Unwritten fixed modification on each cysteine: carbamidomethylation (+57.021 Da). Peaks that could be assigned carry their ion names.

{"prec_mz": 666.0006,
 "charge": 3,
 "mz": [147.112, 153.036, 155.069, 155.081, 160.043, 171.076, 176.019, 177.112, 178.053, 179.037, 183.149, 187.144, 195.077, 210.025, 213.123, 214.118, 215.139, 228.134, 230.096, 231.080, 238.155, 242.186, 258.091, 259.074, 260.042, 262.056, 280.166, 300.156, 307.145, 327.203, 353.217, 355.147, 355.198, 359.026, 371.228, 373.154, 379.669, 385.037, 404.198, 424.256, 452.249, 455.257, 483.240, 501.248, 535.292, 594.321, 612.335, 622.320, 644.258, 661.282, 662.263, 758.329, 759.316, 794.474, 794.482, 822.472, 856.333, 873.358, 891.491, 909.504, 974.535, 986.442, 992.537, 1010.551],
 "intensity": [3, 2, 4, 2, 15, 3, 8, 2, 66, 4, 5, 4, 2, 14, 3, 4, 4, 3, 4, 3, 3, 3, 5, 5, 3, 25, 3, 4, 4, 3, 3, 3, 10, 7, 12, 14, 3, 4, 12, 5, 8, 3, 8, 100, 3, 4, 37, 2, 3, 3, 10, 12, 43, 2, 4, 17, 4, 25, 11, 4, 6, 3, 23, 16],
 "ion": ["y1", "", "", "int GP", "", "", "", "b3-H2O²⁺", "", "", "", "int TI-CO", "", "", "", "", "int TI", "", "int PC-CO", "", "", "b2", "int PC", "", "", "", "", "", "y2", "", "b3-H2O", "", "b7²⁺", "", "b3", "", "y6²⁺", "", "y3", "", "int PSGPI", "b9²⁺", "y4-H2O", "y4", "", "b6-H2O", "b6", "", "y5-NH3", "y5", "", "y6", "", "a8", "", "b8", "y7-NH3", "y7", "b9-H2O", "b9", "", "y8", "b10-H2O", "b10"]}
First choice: KLEPSGPISTIN[+0.9840]PCPPCK [0.90]
Modifications: deamidation on N12; Formula: C86H142N22O28S2; Matched intensity: 56%; Observed mass: 1994.980 Da; Residues the ladder does not order: K1-L2, P4-G6

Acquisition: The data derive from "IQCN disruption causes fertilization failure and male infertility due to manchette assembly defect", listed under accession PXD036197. Sample origin: Mus musculus. Sample conditions: strain: C57BL/6J; material: testis; time: 8 weeks of age; extract: calmodulin immunoprecipitation eluate. Digestion of the proteins employed trypsin. Acquisition was done on Q Exactive HF. The software merged each recognised isotope cluster into one peak at charge 1.